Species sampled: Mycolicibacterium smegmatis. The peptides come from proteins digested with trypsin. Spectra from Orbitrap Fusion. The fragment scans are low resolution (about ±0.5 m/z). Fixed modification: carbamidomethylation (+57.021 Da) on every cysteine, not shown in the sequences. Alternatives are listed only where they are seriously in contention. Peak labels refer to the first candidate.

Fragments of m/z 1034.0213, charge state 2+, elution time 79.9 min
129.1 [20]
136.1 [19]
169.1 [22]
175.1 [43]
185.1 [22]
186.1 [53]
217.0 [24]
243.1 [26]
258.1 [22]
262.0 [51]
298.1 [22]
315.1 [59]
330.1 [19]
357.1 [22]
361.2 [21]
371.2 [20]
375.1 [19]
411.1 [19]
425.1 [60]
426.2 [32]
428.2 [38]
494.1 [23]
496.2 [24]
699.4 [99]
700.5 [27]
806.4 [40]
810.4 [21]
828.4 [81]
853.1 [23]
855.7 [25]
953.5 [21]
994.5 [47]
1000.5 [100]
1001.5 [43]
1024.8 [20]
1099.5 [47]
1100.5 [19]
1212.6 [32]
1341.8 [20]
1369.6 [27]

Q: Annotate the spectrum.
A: 175.1 y1+ +R, 375.1 y3+ +AE, 699.4 y7+, 828.4 y8+ +E, 1000.5 y10+ +GD, 1099.5 y11+ +V, 1212.6 y12+ +L, 1341.8 y13+ +E, 186.1 b2+ +GQ, 315.1 b3+ +E, 428.2 b4+ +L, 357.1 y3-H2O+, 810.4 y8-H2O+, 169.1 b2-NH3+, 298.1 b3-NH3+, 411.1 b4-NH3+, 1024.8 parent-H2O++, 700.5 y7+ 13C, 1001.5 y10+ 13C, 1100.5 y11+ 13C

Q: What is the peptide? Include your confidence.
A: GQELLGQELVGDEPGGLAER
Probability correct: 99%

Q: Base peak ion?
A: mz=1000.5; ion=y10+; description=the last 10 residues (GDEPGGLAER), charge 1+

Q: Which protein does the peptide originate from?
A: Conserved alanine and leucine rich protein (MSMEI_5939, I7GA12), residues 218 to 237.

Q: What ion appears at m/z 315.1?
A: The ion at m/z 315.1 is b3+, corresponding to the first 3 residues (GQE), charge 1+.